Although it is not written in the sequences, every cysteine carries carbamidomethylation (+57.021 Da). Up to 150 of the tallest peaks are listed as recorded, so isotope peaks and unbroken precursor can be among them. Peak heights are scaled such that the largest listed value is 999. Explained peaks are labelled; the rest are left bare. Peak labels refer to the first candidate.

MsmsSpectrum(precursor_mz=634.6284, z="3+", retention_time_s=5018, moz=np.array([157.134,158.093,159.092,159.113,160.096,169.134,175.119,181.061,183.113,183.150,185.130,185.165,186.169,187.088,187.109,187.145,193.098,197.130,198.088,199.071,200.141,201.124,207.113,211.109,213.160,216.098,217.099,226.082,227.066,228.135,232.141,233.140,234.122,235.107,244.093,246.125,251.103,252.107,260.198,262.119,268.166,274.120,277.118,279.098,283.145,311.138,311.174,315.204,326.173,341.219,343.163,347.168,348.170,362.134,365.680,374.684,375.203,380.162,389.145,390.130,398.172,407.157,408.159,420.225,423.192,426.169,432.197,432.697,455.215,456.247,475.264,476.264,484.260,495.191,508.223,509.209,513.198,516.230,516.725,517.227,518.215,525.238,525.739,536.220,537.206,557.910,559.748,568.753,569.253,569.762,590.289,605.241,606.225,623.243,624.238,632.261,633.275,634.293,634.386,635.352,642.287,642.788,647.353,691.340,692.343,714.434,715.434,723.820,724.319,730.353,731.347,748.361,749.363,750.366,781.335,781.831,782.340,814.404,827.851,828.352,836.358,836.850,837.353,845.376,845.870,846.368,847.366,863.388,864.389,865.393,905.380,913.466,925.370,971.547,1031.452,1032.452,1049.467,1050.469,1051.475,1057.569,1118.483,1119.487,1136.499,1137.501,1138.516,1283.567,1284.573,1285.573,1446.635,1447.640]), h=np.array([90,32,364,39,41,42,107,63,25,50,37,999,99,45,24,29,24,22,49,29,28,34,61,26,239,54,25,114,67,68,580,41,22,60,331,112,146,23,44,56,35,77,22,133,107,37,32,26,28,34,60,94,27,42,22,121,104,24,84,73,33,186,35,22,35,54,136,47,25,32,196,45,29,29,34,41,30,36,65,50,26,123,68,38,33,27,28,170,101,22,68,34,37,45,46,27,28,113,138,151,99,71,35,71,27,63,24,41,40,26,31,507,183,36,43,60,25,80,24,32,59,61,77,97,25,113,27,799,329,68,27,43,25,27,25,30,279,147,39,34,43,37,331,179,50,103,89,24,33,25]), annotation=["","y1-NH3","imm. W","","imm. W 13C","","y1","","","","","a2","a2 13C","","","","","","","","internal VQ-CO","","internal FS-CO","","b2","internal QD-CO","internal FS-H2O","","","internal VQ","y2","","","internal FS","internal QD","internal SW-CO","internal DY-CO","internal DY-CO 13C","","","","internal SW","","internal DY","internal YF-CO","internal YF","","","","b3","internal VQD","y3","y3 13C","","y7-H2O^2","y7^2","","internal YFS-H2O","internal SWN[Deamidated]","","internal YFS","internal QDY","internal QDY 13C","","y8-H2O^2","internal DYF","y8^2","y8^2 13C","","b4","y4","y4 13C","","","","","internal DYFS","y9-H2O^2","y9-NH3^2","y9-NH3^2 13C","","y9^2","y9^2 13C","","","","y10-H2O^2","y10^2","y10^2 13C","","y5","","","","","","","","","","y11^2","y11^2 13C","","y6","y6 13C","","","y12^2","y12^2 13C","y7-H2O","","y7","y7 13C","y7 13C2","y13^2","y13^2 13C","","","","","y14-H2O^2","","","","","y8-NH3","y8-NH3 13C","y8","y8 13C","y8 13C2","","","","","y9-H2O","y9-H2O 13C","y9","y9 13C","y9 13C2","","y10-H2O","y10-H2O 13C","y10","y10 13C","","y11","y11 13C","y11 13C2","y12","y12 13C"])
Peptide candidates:
1. LVQDYFSWN[Deamidated]GTDKDGR | 0.99
Modified residues: deamidation on N9
Calculated monoisotopic mass: 1900.8592 Da
Precursor error: +2.2 ppm
Share of listed intensity explained: 76%
Backbone bonds with an ion: 14 of 15
Order not fixed by the main ion series: L1-V2

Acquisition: Organism: Bombyx mori. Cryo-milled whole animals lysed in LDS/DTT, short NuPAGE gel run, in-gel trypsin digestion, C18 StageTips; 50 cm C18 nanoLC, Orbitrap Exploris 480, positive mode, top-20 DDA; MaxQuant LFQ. Conditions of this sample: material: whole animal; time: egg, freshly laid (white); stage: egg. The proteins underwent trypsin digestion. Acquired on Orbitrap Exploris 480 with HCD.